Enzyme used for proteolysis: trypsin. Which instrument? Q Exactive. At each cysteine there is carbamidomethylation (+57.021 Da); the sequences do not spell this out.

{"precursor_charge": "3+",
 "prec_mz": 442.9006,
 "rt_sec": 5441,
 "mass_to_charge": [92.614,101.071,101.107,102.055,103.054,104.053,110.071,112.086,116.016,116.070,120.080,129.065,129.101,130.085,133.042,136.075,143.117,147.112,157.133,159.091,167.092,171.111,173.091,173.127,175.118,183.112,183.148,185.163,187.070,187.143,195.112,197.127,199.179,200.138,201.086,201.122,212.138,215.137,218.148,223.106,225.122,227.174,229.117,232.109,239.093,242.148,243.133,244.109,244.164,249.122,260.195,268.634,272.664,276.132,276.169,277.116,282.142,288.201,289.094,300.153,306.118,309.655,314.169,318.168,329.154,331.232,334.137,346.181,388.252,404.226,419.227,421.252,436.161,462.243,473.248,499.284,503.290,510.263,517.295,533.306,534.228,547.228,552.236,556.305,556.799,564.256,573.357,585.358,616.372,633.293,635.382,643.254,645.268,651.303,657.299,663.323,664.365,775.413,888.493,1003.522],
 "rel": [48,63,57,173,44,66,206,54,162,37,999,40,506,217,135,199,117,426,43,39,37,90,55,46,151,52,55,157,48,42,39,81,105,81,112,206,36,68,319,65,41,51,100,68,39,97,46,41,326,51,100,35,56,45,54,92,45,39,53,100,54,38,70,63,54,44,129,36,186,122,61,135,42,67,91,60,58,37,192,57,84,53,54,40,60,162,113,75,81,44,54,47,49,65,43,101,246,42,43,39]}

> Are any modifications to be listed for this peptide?
No, there is none to report.

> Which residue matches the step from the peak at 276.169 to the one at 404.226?
The distance between the peaks is 128.057, which fits the residue mass of glutamine (Q), 128.059.

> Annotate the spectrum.
147.112 is y1 +K, 218.148 is y2 +A, 331.232 is y3 +I, 388.252 is y4 +G, 517.295 is y5 +E, 664.365 is y6 +F, 276.169 is b2 +KF, 404.226 is b3 +Q, 564.256 is b4 +C, 663.323 is b5 +V, 129.101 is y1-H2O, 130.085 is y1-NH3, 200.138 is y2-H2O, 201.122 is y2-NH3, 499.284 is y5-H2O, 547.228 is b4-NH3, 101.107 is a1, 242.148 is internal GIA, 282.142 is internal EGI-H2O, 300.153 is internal EGI, 334.137 is internal FEG, 436.161 is internal FQC, 101.071 is immonium Q, 102.055 is immonium E, 120.080 is immonium F, 133.042 is immonium C(cam)

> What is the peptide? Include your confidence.
* KFQCVFEGIAK	99%

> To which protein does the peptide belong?
NACHT domain-containing protein (A0A671WF72), residues 174 to 184 (other genes whose proteins hold it: 125).

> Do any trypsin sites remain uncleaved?
n = 1; after K1.

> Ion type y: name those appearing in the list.
y1, y2, y3, y4, y5 and y6.

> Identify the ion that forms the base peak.
At m/z 120.080: immonium F, corresponding to the immonium ion of phenylalanine.